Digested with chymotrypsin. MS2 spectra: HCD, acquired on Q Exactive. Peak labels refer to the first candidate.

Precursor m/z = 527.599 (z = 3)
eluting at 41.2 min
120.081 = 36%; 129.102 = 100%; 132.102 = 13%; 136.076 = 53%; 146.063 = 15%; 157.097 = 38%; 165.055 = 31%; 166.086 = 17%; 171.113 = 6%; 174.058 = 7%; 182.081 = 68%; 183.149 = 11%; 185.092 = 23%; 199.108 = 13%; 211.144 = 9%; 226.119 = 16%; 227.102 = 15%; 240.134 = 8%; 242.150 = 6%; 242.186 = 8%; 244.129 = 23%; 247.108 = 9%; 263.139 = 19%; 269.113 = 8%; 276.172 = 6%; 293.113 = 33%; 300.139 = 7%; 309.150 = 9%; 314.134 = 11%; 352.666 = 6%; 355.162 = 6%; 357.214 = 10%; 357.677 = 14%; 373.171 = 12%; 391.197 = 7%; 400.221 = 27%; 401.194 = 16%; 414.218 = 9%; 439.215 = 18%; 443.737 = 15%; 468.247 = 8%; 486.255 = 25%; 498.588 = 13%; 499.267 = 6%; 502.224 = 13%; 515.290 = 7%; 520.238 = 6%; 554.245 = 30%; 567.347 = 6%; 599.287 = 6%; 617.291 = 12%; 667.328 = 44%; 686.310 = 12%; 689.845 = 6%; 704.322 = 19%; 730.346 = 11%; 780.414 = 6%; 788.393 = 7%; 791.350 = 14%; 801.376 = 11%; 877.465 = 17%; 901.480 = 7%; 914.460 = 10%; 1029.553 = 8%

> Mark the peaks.
mz,ion
120.081,imm F
136.076,imm Y
157.097,a2
182.081,y1
183.149,internal-PL-CO
185.092,b2
199.108,internal-PE-CO
211.144,internal-PL
227.102,internal-PE
244.129,internal-KD
269.113,y4-NH3^2+
276.172,internal-FK
293.113,y2-H2O
314.134,b3
352.666,b6^2+
355.162,internal-DKE-H2O
357.214,internal-IDK
373.171,internal-DKE
391.197,internal-FKD
401.194,b7^2+
439.215,y3
486.255,internal-IDKE
498.588,y12^3+
520.238,internal-EFKD
554.245,y4
567.347,internal-PLIDK
617.291,internal-PEFKD
667.328,y5
686.310,b6-H2O
689.845,y11-H2O^2+
704.322,b6
780.414,y6
801.376,b7
877.465,y7
914.460,b8

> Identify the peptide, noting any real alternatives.
SPEFKDPLIDKEY
How sure: confident, 99%